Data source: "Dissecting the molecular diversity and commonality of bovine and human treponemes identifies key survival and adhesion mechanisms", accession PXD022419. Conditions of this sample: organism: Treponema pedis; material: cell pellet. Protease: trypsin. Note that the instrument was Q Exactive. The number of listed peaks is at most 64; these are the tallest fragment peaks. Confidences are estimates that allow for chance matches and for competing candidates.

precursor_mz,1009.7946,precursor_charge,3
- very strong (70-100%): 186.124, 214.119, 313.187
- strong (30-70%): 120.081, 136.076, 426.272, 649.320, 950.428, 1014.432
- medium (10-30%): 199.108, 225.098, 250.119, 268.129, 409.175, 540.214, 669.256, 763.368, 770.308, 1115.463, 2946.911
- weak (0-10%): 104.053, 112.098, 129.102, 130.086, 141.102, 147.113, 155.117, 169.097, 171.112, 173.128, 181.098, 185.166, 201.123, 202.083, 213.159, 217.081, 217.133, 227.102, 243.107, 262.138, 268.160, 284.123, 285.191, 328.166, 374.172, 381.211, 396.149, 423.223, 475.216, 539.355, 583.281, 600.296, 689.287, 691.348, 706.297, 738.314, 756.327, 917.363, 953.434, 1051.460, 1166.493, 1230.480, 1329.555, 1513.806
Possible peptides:
  NVVLIDSMPTSLSNYYDTPFTEMM(ox)DK (prob. 95%)
Modified residues: oxidation on M24 | Molecular formula: C132H203N29O46S3 | Monoisotopic mass: 3026.3599 Da | Mass error: +0.7 ppm | Bonds covered: 14 of 25 | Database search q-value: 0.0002 | Protein match: NADH oxidase (TPE_0842, S5ZYX1) | Stretches of unproven order: N1-V2, D6-Y16
Ions assigned: 104.05 -> Imm-M | 120.08 -> Imm-F | 129.10 -> y1-H2O | 130.09 -> y1-NH3 | 136.08 -> Imm-Y | 147.11 -> y1 | 171.11 -> internal PT-CO | 173.13 -> internal SL-CO | 181.10 -> internal PT-H2O | 185.17 -> internal VL-CO | 186.12 -> a2 | 199.11 -> internal PT | 201.12 -> internal SL | 202.08 -> internal SN | 213.16 -> internal VL | 214.12 -> b2 | 217.08 -> internal DT | 262.14 -> y2 | 285.19 -> a3 | 313.19 -> b3 | 409.18 -> y3 | 426.27 -> b4 | 475.22 -> internal PFTE | 539.36 -> b5 | 540.21 -> y4 | 600.30 -> internal PTSLSN | 669.26 -> y5 | 770.31 -> y6 | 917.36 -> y7 | 950.43 -> y8-CH4SO | 1014.43 -> y8 | 1115.46 -> y9 | 1230.48 -> y10